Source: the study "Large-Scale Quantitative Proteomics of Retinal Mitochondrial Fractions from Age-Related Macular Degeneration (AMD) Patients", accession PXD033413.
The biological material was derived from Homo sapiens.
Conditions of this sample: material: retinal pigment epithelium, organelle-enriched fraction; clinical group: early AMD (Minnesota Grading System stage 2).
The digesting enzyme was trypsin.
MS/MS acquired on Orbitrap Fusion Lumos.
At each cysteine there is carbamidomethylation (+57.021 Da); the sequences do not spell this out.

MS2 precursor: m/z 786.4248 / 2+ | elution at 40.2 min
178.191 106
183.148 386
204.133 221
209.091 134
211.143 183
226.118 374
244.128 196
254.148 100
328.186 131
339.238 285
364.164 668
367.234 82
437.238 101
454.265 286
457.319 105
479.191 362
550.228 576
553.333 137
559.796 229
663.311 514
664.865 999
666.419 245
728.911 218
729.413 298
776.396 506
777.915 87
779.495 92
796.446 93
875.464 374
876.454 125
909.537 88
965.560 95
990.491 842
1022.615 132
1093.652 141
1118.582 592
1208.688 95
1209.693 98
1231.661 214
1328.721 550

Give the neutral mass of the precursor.
Mass (neutral) 1570.835 Da, computed as (m/z − 1.00728) × 2.

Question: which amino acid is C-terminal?
K (lysine).

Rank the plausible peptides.
DKPLKDVIIADCGK
Chance of being right: 0.99

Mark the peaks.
{"183.148": "PL-28 internal", "204.133": "y2", "211.143": "PL internal", "226.118": "b2-18", "244.128": "b2", "328.186": "DVI internal", "339.238": "KPL internal", "364.164": "y3", "437.238": "b4-17", "454.265": "b4", "479.191": "y4", "550.228": "y5", "553.333": "PLKDV internal", "559.796": "y10^2+", "663.311": "y6", "664.865": "y12^2+", "666.419": "PLKDVI internal", "728.911": "y13^2+", "729.413": "y13^2+ M+1", "776.396": "y7", "777.915": "precursor-17^2+", "875.464": "y8", "909.537": "b8", "990.491": "y9", "1022.615": "b9", "1093.652": "b10", "1118.582": "y10", "1208.688": "b11", "1209.693": "b11 M+1", "1231.661": "y11", "1328.721": "y12"}

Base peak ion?
That peak, m/z 664.865, is y12^2+: the last 12 residues (PLKDVIIADCGK), charge 2+.